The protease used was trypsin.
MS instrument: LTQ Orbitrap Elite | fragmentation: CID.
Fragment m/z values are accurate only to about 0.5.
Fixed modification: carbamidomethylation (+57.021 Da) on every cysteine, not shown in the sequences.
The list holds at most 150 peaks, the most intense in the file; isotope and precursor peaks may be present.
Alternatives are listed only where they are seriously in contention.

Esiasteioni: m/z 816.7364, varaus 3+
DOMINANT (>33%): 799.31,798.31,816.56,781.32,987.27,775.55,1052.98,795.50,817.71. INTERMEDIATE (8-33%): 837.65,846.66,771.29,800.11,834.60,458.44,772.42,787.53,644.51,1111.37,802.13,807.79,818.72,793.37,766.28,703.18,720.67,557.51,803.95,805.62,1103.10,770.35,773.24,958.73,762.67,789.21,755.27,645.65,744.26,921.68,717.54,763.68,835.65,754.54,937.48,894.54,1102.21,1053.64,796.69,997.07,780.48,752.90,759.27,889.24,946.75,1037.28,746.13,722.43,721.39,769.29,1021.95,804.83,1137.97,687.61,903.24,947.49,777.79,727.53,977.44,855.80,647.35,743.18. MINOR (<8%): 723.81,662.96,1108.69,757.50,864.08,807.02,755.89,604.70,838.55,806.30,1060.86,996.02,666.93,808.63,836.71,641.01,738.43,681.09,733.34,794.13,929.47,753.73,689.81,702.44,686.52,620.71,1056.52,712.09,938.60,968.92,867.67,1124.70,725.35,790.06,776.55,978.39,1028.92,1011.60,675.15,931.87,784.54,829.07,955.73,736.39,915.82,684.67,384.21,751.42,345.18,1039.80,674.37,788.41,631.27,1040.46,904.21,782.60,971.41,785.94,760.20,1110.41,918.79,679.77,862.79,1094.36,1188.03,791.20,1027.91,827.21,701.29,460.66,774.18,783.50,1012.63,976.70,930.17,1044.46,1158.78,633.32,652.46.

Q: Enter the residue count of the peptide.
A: 21 amino acid residues.

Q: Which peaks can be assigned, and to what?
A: y4 (458.44), y5 +V (557.51), y6 +S (644.51), y7 +M (775.55), y8 +A (846.66), y10 +DY (1124.70), y19 2+ (1111.37), b8 (977.44), b12 2+ (720.67), b13 2+ +Y (802.13), b14 2+ +A (837.65), b15 2+ +M (903.24), b16 2+ +S (946.75), b18 2+ +VI (1052.98), b20 2+ +VA (1137.97), b17-H2O 2+ (987.27), b19 2+ or y19-H2O 2+ (1102.21), y6 isotope (645.65), y7 isotope (776.55), b8 isotope (978.39)

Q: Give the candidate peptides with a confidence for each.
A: NITSEM[Oxidation]RESFLDYAMSVIVAR
Confidence in the match: confident
Could also be: none

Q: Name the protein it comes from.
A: DNA gyrase subunit A (gyrA, P20831), residues 13 to 33 (shared; other genes: 4).

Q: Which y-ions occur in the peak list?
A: y4, y5, y6, y7, y8, y10 and y19.

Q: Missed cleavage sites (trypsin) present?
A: It contains 1, located after R7.